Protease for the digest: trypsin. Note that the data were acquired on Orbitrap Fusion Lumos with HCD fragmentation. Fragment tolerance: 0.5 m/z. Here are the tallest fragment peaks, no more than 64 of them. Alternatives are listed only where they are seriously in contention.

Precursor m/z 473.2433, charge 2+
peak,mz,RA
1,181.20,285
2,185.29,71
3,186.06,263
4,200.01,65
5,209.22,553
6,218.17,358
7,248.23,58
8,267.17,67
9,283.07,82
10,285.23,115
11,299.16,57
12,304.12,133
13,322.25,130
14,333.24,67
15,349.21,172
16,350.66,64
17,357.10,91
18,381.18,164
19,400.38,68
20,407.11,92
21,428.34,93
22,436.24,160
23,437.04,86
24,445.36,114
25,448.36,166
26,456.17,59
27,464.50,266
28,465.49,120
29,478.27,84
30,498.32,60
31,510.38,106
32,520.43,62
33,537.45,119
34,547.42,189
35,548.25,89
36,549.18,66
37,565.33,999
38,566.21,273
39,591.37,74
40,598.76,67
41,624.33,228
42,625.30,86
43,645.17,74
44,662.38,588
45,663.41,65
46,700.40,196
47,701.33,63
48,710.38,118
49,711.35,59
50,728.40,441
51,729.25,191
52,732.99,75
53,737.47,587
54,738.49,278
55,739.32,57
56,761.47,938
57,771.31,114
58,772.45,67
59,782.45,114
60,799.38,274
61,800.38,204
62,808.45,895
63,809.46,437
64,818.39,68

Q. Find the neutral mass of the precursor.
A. 944.472 Da, found by subtracting 1.00728 from the m/z and multiplying the difference by 2.

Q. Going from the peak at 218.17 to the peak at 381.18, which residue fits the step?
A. For a gap of 163.01, the match is tyrosine (Y), with residue mass 163.06.

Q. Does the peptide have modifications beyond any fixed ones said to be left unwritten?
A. Nope.

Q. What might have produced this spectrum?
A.
1) HALNEYAK, probability 99%

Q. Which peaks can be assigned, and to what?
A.
- 218.17: y2
- 381.18: y3
- 510.38: y4
- 624.33: y5
- 737.47: y6
- 808.45: y7
- 209.22: b2
- 322.25: b3
- 436.24: b4
- 565.33: b5
- 728.40: b6
- 799.38: b7
- 304.12: b3-H2O
- 710.38: b6-H2O
- 782.45: b7-NH3
- 181.20: a2
- 700.40: a6
- 464.50: prec-H2O++
- 566.21: b5 iso1
- 625.30: y5 iso1
- 729.25: b6 iso1
- 738.49: y6 iso1
- 809.46: y7 iso1